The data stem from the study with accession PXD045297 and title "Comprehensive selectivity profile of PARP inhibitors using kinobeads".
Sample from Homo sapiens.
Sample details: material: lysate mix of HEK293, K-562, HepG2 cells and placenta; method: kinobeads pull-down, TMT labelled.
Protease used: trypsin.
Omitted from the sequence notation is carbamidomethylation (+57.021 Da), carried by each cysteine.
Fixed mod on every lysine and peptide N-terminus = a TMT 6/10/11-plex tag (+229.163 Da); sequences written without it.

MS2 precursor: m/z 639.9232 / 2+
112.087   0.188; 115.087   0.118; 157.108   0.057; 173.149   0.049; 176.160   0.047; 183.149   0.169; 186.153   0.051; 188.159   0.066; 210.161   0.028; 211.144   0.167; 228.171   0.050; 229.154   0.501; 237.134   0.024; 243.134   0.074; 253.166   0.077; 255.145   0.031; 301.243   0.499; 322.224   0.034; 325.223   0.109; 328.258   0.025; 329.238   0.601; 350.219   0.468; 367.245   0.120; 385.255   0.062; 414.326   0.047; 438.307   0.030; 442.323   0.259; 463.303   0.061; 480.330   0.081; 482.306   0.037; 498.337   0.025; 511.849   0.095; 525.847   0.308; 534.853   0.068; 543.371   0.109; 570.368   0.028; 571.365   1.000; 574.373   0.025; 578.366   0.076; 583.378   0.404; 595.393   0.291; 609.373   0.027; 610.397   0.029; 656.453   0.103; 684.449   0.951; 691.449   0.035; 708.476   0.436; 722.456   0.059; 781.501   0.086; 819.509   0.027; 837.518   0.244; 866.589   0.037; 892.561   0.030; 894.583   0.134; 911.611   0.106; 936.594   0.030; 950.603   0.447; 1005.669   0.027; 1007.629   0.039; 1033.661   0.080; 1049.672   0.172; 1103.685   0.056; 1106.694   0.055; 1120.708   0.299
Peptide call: VIELPLRPL
Probability: 99%
Calculated monoisotopic mass: 1277.8274 Da
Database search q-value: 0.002
Precursor neutral mass: 1277.832 Da
Cleavage: one end was not made by the enzyme
Ions assigned: immonium R-NH3 (112.087), y2-H2O (211.144), y2 (229.154), IE internal (243.134), a1 (301.243), b1 (329.238), y3-H2O (367.245), y3 (385.255), a2 (414.326), b2 (442.323), y4-H2O (480.330), y4 (498.337), b7++ (525.847), a3 (543.371), b3 (571.365), b8++ (574.373), y5-NH3 (578.366), y5 (595.393), a4 (656.453), b4 (684.449), y6-NH3 (691.449), y6 (708.476), b5 (781.501), y7-H2O (819.509), y7 (837.518), a6 (866.589), b6 (894.583), y8 (950.603), b7-NH3 (1033.661)